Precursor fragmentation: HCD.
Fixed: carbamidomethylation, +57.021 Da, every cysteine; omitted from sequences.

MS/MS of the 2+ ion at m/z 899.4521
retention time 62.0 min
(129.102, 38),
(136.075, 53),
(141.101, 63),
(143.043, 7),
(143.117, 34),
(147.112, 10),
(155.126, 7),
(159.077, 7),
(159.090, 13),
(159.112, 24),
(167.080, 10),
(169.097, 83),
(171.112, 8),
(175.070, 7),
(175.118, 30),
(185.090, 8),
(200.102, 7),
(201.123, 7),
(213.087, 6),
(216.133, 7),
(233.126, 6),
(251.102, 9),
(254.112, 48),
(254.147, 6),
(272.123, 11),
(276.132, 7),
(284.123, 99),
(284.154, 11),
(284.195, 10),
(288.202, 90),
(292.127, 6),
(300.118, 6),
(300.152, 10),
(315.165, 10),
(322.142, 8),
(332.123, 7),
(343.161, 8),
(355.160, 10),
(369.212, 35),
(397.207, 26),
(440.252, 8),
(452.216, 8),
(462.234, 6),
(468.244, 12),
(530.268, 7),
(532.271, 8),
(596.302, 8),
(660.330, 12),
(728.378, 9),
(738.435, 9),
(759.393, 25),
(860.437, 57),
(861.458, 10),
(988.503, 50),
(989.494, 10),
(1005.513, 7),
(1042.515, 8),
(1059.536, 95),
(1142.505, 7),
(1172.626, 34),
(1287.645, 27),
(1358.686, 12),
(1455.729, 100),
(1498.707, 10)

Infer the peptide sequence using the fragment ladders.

The uncharged mass of the precursor at m/z 899.4521 (2+) is 1796.890 Da.

y ladder as read from the C-terminus, with water plus a proton (19.018) as the base:
y1 175.118: +156.100 = R
y2 288.202: +113.084 = L/I
y4 532.271: +244.069 = possibly D + E, or M(+15.99) + P
y5 660.330: +128.059 = Q
y6 759.393: +99.063 = V
y7 860.437: +101.044 = T
y8 988.503: +128.066 = Q
y9 1059.536: +71.033 = A
y10 1172.626: +113.090 = L/I
y11 1287.645: +115.019 = D
y12 1358.686: +71.041 = A
y13 1455.729: +97.043 = P
From the end of the y ladder to the whole peptide (MH+): 342.17 = possibly R + W

b series | from N-terminus | start H+ (1.007):
b2 175.070: +174.063 = perhaps S + S
b3 272.123: +97.053 = P
b4 343.161: +71.038 = A

Together the steps give [174.063]PAPADLAQTVQ[244.069]LR, with each open stretch written as its mass. Each L may be isoleucine.

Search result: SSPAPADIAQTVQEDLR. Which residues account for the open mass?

SS accounts for the 174.063 gap (calc. 174.064).
ED accounts for the 244.069 gap (calc. 244.070).
Peptide mass: 1796.890 Da (calculated).

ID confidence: near certain, 99%
Interpreted peaks:
175.118  y1+
288.202  y2+
532.271  y4+
660.330  y5+
759.393  y6+
860.437  y7+
988.503  y8+
1059.536  y9+
530.268  y9++
1172.626  y10+
1287.645  y11+
1358.686  y12+
1455.729  y13+
728.378  y13++
175.070  b2+
272.123  b3+
343.161  b4+
1042.515  y9-NH3+
254.112  b3-H2O+
315.165  a4+
141.101  internal PA-CO
167.080  internal SP-H2O
169.097  internal PA
185.090  internal SP
200.102  internal AQ
201.123  internal TV
284.123  internal PAD
300.152  internal ADI
355.160  internal APAD
397.207  internal PADI
452.216  internal PAPAD
468.244  internal PADIA
596.302  internal PADIAQ